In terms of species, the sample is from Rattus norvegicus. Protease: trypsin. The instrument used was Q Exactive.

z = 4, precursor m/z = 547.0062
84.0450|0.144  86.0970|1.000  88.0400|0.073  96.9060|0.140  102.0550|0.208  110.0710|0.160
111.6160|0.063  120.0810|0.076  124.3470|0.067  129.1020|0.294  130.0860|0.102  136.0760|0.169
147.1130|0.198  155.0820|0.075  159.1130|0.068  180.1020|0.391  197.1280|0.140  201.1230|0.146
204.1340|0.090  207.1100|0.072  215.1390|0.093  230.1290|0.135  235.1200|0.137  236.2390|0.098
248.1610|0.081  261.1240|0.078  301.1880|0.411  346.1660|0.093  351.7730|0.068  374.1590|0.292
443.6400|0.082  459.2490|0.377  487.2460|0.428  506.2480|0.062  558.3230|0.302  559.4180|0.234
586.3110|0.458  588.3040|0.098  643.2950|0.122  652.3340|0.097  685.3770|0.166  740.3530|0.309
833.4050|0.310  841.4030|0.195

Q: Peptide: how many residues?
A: A total of 19 residues.

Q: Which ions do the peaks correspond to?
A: 147.1130 [y1] | 248.1610 [y2] | 506.2480 [y4] | 643.2950 [y5] | 740.3530 [y6] | 841.4030 [y7] | 374.1590 [b3] | 487.2460 [b4] | 586.3110 [b5] | 685.3770 [b6] | 129.1020 [y1-H2O] | 130.0860 [y1-NH3] | 180.1020 [y3-H2O²⁺] | 235.1200 [b4-H2O²⁺] | 346.1660 [a3] | 459.2490 [a4] | 201.1230 [internal VT] | 84.0450 [E-H2O immonium] | 86.0970 [L/I immonium] | 88.0400 [D immonium] | 102.0550 [E immonium] | 110.0710 [H immonium]

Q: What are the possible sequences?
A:
1. RGC[Carbamidomethyl]LVVEDNDSVTPHEETK: high